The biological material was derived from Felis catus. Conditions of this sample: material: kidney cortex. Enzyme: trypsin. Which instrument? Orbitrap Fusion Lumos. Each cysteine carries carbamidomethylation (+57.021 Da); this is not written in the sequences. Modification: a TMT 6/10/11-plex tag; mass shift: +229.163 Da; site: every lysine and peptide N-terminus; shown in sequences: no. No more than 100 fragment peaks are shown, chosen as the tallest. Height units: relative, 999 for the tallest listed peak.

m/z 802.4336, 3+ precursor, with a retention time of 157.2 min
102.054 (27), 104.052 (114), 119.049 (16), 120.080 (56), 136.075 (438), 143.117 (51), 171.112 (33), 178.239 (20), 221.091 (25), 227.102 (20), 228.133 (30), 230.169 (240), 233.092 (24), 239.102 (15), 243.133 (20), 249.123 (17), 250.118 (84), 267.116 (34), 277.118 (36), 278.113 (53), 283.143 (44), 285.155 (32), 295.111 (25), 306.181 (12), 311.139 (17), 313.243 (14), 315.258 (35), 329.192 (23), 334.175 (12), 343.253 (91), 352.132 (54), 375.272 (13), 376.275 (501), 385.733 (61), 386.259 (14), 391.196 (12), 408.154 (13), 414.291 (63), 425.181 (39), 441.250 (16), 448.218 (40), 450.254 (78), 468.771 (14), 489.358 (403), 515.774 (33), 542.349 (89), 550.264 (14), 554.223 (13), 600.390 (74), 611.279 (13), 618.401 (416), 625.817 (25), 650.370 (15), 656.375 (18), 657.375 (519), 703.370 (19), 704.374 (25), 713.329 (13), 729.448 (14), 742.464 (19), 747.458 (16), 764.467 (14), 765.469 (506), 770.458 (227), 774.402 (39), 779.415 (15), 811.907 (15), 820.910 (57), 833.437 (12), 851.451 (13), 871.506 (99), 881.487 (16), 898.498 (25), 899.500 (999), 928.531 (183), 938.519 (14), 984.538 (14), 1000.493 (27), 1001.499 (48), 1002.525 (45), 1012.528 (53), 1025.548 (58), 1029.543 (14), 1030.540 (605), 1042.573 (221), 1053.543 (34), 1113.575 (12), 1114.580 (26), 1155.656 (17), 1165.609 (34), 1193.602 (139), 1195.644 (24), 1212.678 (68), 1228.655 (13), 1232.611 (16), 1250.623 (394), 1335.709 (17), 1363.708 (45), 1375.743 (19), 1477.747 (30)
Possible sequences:
1. IAQDLEMYGINYFEIK (99%)
Mods: only the fixed ones
Monoisotopic mass: 2404.2754 Da
Precursor mass error: +1.5 ppm
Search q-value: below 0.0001
From protein: FERM domain-containing protein (EZR, A0ABI7YAY9)
Location: 194-209
Organism: Felis catus
Precursor neutral mass: 2404.279 Da
Explained peaks: imm(E) 102.05; imm(M) 104.05; imm(F) 120.08; imm(Y) 136.08; int GI-CO 143.12; int GI 171.11; int YG 221.09; int IN 228.13; intact tag 230.17; int LE 243.13; int FE-CO 249.12; int NY-CO 250.12; int MY-CO 267.12; int FE 277.12; int NY 278.11; int YF-CO 283.14; int GIN 285.16; int MY 295.11; int YF 311.14; a1 315.26; int YGI 334.18; b1 343.25; int MYG 352.13; y1 376.28; int INY 391.20; b2 414.29; int NYF 425.18; int YGIN 448.22; y2 489.36; b3 542.35; int NYFE 554.22; y3-H2O 600.39; y3 618.40; b4 657.38; a5 742.46; y4-H2O 747.46; y4 765.47; b5 770.46; a6 871.51; b6-H2O 881.49; b6 899.50; y5 928.53; b7-H2O 1012.53; y6-NH3 1025.55; b7 1030.54; y6 1042.57; y7 1155.66; a8 1165.61; b8 1193.60; y8-NH3 1195.64; y8 1212.68; b9-H2O 1232.61; b9 1250.62; a10 1335.71; b10 1363.71; y9 1375.74; b11 1477.75